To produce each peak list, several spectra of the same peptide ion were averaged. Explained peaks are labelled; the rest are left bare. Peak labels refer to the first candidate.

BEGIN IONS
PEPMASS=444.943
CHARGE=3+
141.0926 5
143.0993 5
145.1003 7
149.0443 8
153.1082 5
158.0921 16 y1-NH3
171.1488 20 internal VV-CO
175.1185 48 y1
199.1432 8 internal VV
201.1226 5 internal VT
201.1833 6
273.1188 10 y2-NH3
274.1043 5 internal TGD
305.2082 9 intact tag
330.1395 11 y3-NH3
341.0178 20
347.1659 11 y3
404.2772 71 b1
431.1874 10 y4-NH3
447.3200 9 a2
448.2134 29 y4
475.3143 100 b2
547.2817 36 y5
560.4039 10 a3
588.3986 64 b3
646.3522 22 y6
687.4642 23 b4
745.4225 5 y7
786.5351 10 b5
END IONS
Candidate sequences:
  (itraq8)-VALVVVTGDR - very strong
Modified residues: an iTRAQ 8-plex tag on the N-terminus | Formula: C52[13C]7H105N16[15N]O17 | Bonds covered: 8 of 9 | Protein match: ATP synthase gamma chain 1, chloroplastic (ATPC1, Q01908) | Location: 127-136 | Organism: Arabidopsis thaliana

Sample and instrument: Taxon: Arabidopsis thaliana. Fragmented by HCD.